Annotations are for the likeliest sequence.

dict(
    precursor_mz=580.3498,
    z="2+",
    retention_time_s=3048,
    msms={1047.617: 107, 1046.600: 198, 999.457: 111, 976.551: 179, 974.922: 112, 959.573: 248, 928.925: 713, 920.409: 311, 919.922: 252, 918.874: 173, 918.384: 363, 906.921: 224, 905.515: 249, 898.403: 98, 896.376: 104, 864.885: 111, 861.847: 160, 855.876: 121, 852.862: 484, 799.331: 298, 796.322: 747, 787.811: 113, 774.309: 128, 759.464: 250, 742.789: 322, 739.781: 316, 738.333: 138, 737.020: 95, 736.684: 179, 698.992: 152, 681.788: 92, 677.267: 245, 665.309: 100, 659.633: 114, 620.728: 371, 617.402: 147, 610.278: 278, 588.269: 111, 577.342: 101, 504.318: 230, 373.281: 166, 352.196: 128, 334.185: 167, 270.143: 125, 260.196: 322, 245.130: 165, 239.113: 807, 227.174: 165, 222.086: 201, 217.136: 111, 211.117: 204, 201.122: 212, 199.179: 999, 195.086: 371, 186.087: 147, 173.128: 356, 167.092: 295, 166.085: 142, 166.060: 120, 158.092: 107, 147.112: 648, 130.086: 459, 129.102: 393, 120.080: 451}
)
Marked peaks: y1 at 147.112, y2 at 260.196, y3 at 373.281, y7 at 759.464, y9 at 959.573, y10 at 1046.600, b2 at 201.122, y1-H2O at 129.102, y1-NH3 at 130.086, b3-H2O at 270.143, a2 at 173.128
Leading candidate: LSSLDSLAILK, probability 99%
PTMs: none
Molecular formula: C52H94N12O17
Calculated mass: 1158.6860 Da
Share of listed intensity explained: 21%
Cleavages seen: 6 of 10
Protein's organism: Caenorhabditis elegans
Precursor neutral mass: 1158.685 Da

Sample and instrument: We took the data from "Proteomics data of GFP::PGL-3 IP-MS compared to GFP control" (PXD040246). In terms of species, the sample is from Caenorhabditis elegans. Experimental condition: material: embryos; treatment: heat stress (26 °C); extract: GFP-Trap immunoprecipitation. Proteolysis: trypsin. MS/MS on Orbitrap Exploris 480, fragmentation by HCD.